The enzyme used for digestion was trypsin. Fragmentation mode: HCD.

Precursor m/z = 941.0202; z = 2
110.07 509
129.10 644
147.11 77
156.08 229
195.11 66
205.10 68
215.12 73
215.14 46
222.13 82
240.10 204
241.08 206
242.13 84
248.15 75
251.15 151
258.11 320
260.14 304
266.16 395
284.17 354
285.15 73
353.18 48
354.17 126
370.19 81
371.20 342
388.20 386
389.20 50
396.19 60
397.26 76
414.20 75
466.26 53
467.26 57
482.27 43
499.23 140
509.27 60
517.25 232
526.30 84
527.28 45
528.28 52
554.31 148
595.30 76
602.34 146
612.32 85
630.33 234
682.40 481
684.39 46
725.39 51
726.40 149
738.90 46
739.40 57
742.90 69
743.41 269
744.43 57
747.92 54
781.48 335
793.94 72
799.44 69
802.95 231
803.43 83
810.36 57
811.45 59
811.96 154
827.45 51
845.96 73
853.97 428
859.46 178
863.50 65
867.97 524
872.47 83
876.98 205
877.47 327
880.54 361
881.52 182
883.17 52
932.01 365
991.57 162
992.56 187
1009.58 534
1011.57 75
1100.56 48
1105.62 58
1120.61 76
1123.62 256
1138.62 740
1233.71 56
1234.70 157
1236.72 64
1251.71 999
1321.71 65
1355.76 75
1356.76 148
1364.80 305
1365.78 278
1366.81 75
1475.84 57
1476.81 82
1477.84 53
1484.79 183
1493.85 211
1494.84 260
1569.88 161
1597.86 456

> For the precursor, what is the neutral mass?
1880.026 Da, i.e. (m/z − 1.00728) × 2.

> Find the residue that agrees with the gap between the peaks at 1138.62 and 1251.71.
Gap: 113.09 | Match: leucine or isoleucine (L/I) | Residue mass: 113.08

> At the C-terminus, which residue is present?
Lysine [K].

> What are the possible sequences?
MKQEILEEVVRELHK
Reliability: confident, 98%
Other possibilities: none found

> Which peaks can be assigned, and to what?
mz,ion
1251.71,y10
1138.62,y9
129.10,y1-H2O
1009.58,y8
867.97,b14^2
110.07,imm. H
682.40,y5
1597.86,b13
266.16,y2-H2O
388.20,b3
932.01,p-H2O^2
880.54,y7
284.17,y2
371.20,int. QEI
781.48,y6
258.11,int. QE
1364.80,y11
260.14,b2
743.41,b6
630.33,b5
517.25,b4
802.95,y13-NH3^2
1493.85,y12
240.10,int. QE-H2O
992.56,y8-NH3
1484.79,b12
859.46,b14-NH3^2
991.57,y8-H2O
1569.88,a13
1234.70,y10-NH3
251.15,int. LH
726.40,b6-NH3
602.34,a5
499.23,b4-H2O
612.32,b5-H2O
526.30,y4
242.13,b2-H2O
872.47,b7
1476.81,y12-NH3
370.19,b3-H2O
147.11,y1
1120.61,y9-H2O
397.26,y3
1355.76,b11
742.90,b12^2
799.44,b13^2
863.50,y7-NH3
509.27,y4-NH3
811.45,y13^2
1475.84,y12-H2O
739.40,y12-NH3^2 13C
1233.71,y10-H2O
353.18,int. QEI-H2O
1100.56,b9
738.90,y12-NH3^2